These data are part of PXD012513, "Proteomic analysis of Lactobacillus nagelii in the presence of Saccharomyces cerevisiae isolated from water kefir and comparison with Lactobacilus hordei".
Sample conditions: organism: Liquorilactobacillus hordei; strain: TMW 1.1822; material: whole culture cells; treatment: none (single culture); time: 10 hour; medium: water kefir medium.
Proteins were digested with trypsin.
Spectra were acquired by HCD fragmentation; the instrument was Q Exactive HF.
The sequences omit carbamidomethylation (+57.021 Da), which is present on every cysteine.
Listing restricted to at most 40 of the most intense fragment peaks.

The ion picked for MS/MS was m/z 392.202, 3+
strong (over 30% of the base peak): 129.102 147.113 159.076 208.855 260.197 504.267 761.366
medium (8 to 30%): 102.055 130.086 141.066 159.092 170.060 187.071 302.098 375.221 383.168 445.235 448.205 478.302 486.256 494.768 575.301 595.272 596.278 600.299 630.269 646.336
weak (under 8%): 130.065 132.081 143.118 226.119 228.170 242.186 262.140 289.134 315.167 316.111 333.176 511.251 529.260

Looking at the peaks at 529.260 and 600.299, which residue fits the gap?
The difference is 71.039, which corresponds to alanine (A), residue mass 71.037.

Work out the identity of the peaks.
147.113 -> y(1) +K | 260.197 -> y(2) +L | 375.221 -> y(3) +D | 504.267 -> y(4) +E | 575.301 -> y(5) +A | 646.336 -> y(6) +A | 761.366 -> y(7) +D | 445.235 -> y(8)^2+ +K | 494.768 -> y(9)^2+ +V | 187.071 -> b(2) +DA | 529.260 -> b(5) +VKD | 600.299 -> b(6) +A | 129.102 -> y(1)-H2O | 130.086 -> y(1)-NH3 | 242.186 -> y(2)-H2O | 486.256 -> y(4)-H2O | 511.251 -> b(5)-H2O | 159.076 -> a(2) | 228.170 -> int. VK | 315.167 -> int. KDA | 102.055 -> imm E

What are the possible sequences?
DAVKDAAEDLK, probability 99%

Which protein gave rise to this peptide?
CsbD-like domain-containing protein (BSQ49_00795, A0A3S6QRC4, Liquorilactobacillus hordei), residues 53 to 63.

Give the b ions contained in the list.
b2, b5 and b6.

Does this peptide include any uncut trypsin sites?
Cleavage did not occur after K4; the total is 1.